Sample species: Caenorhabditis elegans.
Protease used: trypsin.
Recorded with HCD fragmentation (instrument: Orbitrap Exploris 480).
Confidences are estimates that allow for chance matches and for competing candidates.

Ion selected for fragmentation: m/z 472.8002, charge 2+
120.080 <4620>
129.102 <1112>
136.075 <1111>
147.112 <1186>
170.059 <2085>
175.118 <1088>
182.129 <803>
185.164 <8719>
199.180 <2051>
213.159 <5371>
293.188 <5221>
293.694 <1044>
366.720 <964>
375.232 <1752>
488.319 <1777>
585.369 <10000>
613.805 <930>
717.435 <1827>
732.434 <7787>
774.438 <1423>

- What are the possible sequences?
  VIFPILSR
How sure: high, 99%
Other contenders: none found

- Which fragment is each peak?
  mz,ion
120.080,immonium F
175.118,y1
185.164,a2
213.159,b2
293.188,y5^2
366.720,y6^2
375.232,y3
488.319,y4
585.369,y5
732.434,y6

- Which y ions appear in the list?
  y1, y3, y4, y5 and y6.